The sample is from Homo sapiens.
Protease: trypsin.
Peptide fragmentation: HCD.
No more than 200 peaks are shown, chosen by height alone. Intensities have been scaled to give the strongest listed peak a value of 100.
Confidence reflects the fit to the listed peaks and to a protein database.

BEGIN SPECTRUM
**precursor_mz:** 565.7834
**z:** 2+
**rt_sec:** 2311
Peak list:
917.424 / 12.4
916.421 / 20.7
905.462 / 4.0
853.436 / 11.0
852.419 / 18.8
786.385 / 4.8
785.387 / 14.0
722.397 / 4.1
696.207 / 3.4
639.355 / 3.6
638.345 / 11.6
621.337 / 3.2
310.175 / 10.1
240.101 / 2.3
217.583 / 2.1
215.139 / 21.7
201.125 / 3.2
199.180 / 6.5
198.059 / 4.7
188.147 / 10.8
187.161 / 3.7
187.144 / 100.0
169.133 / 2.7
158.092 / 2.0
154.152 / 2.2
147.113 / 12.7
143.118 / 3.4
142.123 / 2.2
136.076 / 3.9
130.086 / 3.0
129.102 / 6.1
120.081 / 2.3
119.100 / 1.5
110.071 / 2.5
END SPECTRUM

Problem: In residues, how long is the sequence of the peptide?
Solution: 9 residues.

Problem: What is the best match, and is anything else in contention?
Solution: TLMM[+15.9949]NTLYK
Probability correct: 98%
Close rivals: nothing close

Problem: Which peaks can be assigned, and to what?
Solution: 129.102: y1-H2O, 130.086: y1-NH3, 136.076: imm(Y), 147.113: y1, 187.144: a2, 188.147: a2 isotope, 215.139: b2, 310.175: y2, 638.345: y5, 785.387: y6, 786.385: y6 isotope, 916.421: y7, 917.424: y7 isotope

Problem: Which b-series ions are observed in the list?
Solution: b2.

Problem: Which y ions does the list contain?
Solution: y1, y2, y5, y6 and y7.